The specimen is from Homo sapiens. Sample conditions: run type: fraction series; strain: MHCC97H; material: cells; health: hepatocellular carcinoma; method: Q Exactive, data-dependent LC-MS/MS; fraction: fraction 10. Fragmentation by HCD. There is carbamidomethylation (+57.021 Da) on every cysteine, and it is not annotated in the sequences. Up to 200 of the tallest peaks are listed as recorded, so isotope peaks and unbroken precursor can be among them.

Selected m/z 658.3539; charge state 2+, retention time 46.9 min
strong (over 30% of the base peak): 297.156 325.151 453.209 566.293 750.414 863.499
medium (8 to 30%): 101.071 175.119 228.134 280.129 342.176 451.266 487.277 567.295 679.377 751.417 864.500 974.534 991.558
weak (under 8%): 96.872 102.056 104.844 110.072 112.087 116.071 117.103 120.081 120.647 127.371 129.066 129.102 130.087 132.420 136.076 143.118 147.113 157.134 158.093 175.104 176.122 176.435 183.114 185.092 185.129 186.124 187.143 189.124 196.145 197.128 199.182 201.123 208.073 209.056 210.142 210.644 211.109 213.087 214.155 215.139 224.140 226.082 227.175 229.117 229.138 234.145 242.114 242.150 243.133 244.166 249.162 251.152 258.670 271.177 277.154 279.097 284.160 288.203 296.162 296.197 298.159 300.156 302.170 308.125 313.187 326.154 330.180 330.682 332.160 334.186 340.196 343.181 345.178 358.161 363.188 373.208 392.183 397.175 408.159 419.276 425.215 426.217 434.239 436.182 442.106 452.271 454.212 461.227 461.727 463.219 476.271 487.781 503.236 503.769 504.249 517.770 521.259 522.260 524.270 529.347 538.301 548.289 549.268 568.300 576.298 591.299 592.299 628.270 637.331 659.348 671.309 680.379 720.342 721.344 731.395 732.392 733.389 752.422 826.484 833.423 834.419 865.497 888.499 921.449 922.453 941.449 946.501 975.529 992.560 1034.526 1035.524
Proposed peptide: (pyro)-QNVQIALDYLR
Conf.: 99%
Error: +0.0 ppm | Share of listed intensity explained: 82% | Bond coverage: 9 of 10 | From protein: Plectin (PLEC, Q15149) | Organism: Homo sapiens | Observed mass: 1314.693 Da
Explained peaks: y1 175.119, y2 288.203, y3 451.266, y5 679.377, y5^2+ 340.196, y7 863.499, y8 991.558, b2 226.082, b3 325.151, b4 453.209, b5 566.293, b6 637.331, b7 750.414, y1-17 158.093, y2-17 271.177, y3-17 434.239, y8-17 974.534, y8-18^2+ 487.277, b2-18 208.073, b2-17 209.056, b3-17 308.125, b4-17 436.182, b5-17 549.268, b7-17 733.389, a3 297.156, a4 425.215, a5 538.301, int. IA-28 157.134, int. IA 185.129, int. LD-28 201.123, int. QI-28 214.155, int. VQ 228.134, int. LD 229.117, int. QI 242.150, int. YL-28 249.162, int. YL 277.154, int. DY 279.097, int. ALD 300.156, int. QIA 313.187, int. NVQ 342.176, int. LDY 392.183, int. ALDY 463.219, imm Q 101.071, imm R-17 112.087, imm Y 136.076, y1 iso1 176.122, int. VQ iso1 229.138, a3 iso1 298.159, b3 iso1 326.154, int. NVQ iso1 343.181, a4 iso1 426.217, y3 iso1 452.271, b4 iso1 454.212, y8-18^2+ iso1 487.781, b5 iso1 567.295, b5 iso2 568.300, y5 iso1 680.379, b7 iso1 751.417, b7 iso2 752.422, y7 iso1 864.500, y7 iso2 865.497, y8-17 iso1 975.529, y8 iso1 992.560